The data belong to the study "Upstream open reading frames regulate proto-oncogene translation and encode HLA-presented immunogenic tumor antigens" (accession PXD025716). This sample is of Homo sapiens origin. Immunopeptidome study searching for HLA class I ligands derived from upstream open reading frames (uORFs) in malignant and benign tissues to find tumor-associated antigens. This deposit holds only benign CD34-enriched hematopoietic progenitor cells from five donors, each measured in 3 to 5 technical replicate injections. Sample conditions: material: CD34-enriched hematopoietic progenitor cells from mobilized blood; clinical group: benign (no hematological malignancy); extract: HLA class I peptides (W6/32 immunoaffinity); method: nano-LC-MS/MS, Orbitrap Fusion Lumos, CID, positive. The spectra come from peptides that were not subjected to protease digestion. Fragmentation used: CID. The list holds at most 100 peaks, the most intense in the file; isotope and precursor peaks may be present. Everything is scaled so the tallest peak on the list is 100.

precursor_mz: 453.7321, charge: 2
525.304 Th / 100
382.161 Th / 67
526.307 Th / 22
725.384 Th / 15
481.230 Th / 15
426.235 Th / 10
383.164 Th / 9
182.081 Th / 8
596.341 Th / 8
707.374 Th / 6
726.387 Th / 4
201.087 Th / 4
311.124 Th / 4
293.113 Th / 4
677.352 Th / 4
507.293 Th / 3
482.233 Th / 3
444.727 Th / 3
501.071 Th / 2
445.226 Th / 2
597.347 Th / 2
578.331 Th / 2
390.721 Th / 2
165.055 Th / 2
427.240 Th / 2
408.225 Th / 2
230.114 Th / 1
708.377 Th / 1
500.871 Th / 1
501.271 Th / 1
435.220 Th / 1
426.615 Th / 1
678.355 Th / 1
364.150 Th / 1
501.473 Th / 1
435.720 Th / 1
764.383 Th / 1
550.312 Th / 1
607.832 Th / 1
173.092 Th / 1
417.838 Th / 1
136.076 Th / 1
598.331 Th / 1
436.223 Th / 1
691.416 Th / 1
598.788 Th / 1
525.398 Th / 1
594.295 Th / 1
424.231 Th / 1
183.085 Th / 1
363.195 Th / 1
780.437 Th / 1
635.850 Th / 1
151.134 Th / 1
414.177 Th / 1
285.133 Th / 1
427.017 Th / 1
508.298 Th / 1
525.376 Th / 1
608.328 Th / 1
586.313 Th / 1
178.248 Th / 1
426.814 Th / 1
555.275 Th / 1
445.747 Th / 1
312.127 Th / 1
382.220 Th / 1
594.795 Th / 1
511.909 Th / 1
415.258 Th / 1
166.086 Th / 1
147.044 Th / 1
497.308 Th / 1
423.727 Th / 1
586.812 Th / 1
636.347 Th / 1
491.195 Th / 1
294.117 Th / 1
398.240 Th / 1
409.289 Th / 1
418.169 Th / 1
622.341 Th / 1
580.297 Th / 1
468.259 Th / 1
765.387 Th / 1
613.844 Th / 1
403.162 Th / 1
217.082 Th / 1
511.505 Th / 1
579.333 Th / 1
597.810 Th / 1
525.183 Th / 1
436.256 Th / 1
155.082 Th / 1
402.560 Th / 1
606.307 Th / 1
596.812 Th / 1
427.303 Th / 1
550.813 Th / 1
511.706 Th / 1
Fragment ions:
  136.076 Y immonium
  173.092 AE-CO internal
  182.081 y1
  183.085 y1 iso1
  201.087 AE internal
  230.114 b3
  293.113 y2-H2O
  294.117 y2-H2O iso1
  311.124 y2
  312.127 y2 iso1
  364.150 y3-H2O
  382.161 y3
  383.164 y3 iso1
  398.240 a5
  408.225 b5-H2O
  426.235 b5
  444.727 parent-H2O²⁺
  445.226 parent-H2O²⁺ iso1
  481.230 y4
  482.233 y4 iso1
  497.308 a6
  507.293 b6-H2O
  508.298 b6-H2O iso1
  525.304 b6
  526.307 b6 iso1
  578.331 b7-H2O
  579.333 b7-H2O iso1
  580.297 y5
  596.341 b7
  597.347 b7 iso1
  677.352 y6
  678.355 y6 iso1
  707.374 b8-H2O
  708.377 b8-H2O iso1
  725.384 b8
  726.387 b8 iso1
  764.383 y7
  765.387 y7 iso1
Best match: AASPVVAEY
How sure: 99%
Other contenders: nothing close
Modifications: none | Chemical formula: C41H63N9O14 | Calculated mass: 905.4494 Da | Mass error: +0.2 ppm | Bond coverage: 7 of 8 | Protein: Lck-interacting transmembrane adapter 1 (LIME1, Q9H400) | Precursor neutral mass: 905.450 Da